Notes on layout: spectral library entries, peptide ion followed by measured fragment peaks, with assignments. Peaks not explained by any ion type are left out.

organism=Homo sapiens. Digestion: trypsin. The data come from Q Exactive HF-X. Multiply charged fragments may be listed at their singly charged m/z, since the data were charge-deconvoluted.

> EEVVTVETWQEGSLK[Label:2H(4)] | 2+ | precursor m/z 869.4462
201.125 99 int. VT
229.120 58 int. EV
231.098 156 a2
241.083 156 b2-H2O
258.110 31 int. QE
259.093 615 b2
264.223 48 y2
282.182 64 int. VVT-H2O
300.193 36 int. VVT
330.169 53 a3
340.152 348 b3-H2O
358.162 415 b3
408.282 111 y4
429.237 46 a4
439.220 38 b4-H2O
457.230 64 b4
537.322 119 y5
540.270 202 b5-H2O
558.282 64 b5
639.328 35 b6-H2O
648.354 51 y6-NH3
665.377 95 y6
851.456 199 y7
934.502 30 y8-H2O
952.508 312 y8
1063.537 156 y9-H2O
1081.551 806 y9
1163.591 29 y10-NH3
1180.621 383 y10
1263.648 125 y11-H2O
1281.666 999 y11
1380.729 389 y12
1479.784 44 y13
Confidence: 0.99

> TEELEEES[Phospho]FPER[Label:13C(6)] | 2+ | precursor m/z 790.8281
203.103 691 a2
213.086 133 b2-H2O
231.097 999 b2
342.130 191 b3-H2O
360.141 843 b3
407.234 626 y3
473.226 127 b4
554.309 222 y4
623.324 265 y5-H3PO4
752.367 673 y6-H3PO4
881.414 856 y7-H3PO4
979.401 132 y7
1090.421 131 y8-H2O
1108.443 128 y8
1123.536 776 y9-H3PO4
1221.525 142 y9
1252.579 705 y10-H3PO4
Confidence: 0.99